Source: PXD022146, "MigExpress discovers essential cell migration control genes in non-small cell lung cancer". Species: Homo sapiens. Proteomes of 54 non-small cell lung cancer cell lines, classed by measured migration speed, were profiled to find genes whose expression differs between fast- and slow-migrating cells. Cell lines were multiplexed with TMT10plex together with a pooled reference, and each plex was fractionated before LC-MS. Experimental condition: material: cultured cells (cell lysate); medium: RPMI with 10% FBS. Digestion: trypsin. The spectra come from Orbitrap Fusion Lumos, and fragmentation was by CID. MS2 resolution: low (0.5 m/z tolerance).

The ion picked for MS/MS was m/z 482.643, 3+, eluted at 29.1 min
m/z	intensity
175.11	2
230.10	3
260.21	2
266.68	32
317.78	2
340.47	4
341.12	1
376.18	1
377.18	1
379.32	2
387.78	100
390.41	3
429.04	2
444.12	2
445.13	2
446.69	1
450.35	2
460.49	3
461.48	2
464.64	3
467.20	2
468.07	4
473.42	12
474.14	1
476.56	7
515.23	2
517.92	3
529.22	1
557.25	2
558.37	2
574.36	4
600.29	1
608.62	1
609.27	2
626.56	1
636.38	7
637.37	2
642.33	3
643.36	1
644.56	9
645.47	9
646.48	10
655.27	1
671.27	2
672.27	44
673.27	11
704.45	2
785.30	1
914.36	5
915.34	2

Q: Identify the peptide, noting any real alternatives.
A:
1. [TMT6plex]-TLIDLEK[TMT6plex]R - very strong

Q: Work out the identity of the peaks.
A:
266.68: y2++
387.78: y4++
558.37: y7++
636.38: b7++
644.56: y3-NH3+ or a4+
672.27: b4+
673.27: b4+ M+1
914.36: b6+
915.34: b6+ M+1

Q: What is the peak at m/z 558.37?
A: Ion y7++ is the peak at m/z 558.37: the last 7 residues (LIDLEKR), charge 2+.

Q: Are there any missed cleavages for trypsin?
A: The enzyme failed to cut after K7, giving a count of 1.

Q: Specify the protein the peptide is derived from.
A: Centrosomal protein of 120 kDa (CEP120, Q8N960), residues 715 to 722.

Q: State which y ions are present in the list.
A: y2, y4 and y7.